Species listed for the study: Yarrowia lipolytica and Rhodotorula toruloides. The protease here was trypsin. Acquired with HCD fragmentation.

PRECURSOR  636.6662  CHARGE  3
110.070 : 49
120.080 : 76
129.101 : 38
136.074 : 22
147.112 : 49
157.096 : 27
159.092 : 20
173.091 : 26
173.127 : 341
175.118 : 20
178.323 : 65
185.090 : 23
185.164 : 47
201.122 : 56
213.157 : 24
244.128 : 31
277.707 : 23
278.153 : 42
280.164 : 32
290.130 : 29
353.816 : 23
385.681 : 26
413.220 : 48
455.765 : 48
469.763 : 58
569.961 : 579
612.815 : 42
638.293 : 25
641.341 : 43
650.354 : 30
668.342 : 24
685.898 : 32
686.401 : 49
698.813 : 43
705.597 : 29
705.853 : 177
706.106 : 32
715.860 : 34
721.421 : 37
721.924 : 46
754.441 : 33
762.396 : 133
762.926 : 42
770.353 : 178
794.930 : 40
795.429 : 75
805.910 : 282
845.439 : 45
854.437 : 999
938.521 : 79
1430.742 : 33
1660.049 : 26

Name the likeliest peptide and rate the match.
SLPSLWGRQIPYTMMK
Posterior probability: 99%

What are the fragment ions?
129.10 y1-18
136.07 Y immonium
147.11 y1
157.10 PS-28 internal
159.09 W immonium
173.13 a2
185.09 PS internal
201.12 b2
278.15 y2
280.16 b3-18
385.68 y6(2+)
569.96 y14(3+)
612.82 y10(2+)
705.85 y11(2+)
762.40 y12(2+)
770.35 y6
805.91 y13(2+)
845.44 y14-18(2+)
854.44 y14(2+)